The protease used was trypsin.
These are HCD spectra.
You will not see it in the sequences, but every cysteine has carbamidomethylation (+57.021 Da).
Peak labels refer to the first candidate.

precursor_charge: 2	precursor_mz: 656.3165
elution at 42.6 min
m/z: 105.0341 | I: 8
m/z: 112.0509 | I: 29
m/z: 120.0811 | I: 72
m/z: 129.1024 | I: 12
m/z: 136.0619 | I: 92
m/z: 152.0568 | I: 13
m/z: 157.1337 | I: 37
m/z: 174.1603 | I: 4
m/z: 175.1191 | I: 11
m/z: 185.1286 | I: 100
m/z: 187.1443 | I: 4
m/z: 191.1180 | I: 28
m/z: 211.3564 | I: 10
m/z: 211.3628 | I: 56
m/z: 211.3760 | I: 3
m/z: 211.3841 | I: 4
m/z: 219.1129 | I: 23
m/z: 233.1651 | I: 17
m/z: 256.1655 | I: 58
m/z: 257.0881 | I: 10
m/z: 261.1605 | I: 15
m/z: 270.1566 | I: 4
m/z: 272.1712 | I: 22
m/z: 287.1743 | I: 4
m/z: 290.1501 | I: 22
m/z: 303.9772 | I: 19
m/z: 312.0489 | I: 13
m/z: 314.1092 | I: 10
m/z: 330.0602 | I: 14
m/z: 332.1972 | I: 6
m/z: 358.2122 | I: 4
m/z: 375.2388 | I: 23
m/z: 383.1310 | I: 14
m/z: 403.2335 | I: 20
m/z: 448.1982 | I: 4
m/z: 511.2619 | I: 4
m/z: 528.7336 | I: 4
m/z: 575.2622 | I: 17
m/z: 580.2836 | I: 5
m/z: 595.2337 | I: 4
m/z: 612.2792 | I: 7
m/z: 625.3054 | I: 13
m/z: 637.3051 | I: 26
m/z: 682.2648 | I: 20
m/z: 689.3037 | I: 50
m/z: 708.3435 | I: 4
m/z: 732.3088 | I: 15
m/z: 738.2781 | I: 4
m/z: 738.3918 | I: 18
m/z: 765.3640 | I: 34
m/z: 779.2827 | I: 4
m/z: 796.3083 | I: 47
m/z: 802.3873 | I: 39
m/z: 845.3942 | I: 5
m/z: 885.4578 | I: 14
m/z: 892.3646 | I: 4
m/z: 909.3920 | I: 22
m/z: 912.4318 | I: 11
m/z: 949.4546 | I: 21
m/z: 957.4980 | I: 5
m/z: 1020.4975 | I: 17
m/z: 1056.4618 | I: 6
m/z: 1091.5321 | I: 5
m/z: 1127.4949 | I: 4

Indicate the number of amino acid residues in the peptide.
Peptide length = 11 residues.

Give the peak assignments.
175.1191 y1 +R; 272.1712 y2 +P; 595.2337 y4 +M(diox)C; 682.2648 y5 +S; 796.3083 y6 +N; 909.3920 y7 +L; 1056.4618 y8 +F; 528.7336 y8(2+); 1127.4949 y9 +A; 185.1286 b2 +LA; 256.1655 b3 +A; 403.2335 b4 +F; 779.2827 y6-NH3; 892.3646 y7-NH3; 157.1337 a2; 375.2388 a4; 290.1501 int AAF; 332.1972 int AFL; 120.0811 imm(F)

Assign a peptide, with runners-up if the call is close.
- LAAFLNSM(diox)CPR | probable

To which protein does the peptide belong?
Fatty-acid amide hydrolase 1 (Faah, O08914), residues 429 to 439.

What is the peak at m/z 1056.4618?
At m/z 1056.4618: y8, corresponding to the last 8 residues (FLNSMCPR), charge 1+.